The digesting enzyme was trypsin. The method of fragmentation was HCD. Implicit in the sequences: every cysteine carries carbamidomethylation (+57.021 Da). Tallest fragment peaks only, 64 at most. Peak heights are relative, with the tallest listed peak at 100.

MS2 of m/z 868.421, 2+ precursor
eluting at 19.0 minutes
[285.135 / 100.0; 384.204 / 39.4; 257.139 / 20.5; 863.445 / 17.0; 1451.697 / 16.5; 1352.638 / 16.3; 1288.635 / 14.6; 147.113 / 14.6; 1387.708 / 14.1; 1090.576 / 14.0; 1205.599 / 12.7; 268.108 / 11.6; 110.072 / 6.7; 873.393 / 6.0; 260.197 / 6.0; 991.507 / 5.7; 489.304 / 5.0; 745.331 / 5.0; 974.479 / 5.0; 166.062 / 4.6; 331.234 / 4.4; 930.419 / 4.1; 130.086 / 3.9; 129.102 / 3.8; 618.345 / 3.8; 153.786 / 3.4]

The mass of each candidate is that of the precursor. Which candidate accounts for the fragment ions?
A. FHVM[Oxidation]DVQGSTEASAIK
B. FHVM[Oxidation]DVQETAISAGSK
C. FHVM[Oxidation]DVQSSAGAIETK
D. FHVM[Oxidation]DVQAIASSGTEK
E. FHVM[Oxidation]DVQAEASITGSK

Best fit: A
How many b and y ions match? 16 for A, 11 for B, 12 for C, 11 for D and 11 for E.

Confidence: secure, 99%
Marked peaks: [(285.135, "b2"), (384.204, "b3"), (257.139, "a2"), (863.445, "y9"), (1451.697, "y14"), (1352.638, "y13"), (1288.635, "y13-CH4SO"), (147.113, "y1"), (1387.708, "y14-CH4SO"), (1090.576, "y11"), (1205.599, "y12"), (110.072, "imm(H)"), (873.393, "b7"), (260.197, "y2"), (991.507, "y10"), (489.304, "y5"), (745.331, "b6"), (974.479, "y10-NH3"), (331.234, "y3"), (930.419, "b8"), (130.086, "y1-NH3"), (129.102, "y1-H2O"), (618.345, "y6")]